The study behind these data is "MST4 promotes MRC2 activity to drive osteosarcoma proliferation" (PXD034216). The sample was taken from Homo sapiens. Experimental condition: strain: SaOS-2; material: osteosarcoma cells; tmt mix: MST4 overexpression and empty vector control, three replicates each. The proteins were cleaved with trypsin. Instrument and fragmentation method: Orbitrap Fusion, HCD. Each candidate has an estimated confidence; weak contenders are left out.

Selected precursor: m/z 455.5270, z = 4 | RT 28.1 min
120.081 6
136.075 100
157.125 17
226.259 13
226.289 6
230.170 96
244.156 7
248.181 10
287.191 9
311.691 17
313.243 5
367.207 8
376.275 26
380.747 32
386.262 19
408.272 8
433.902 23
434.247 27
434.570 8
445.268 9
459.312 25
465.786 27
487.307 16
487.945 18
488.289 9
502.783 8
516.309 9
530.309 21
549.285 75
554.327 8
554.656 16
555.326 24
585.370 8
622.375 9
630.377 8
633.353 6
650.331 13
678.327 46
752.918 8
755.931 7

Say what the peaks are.
- 376.275: y1
- 380.747: y4^2
- 445.268: y5^2
- 502.783: y6^2
- 408.272: b3^2
- 465.786: b4^2
- 530.309: b5^2
- 630.377: y3-NH3
- 230.170: intact tag

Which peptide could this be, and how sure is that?
(tmt)-IK(tmt)DDEIRDK(tmt) - confident, 99%

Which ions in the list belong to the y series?
y1, y4, y5 and y6.

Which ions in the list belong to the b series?
b3, b4 and b5.

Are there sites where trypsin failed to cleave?
Missed cleavage count: 2; located after K2 and R7.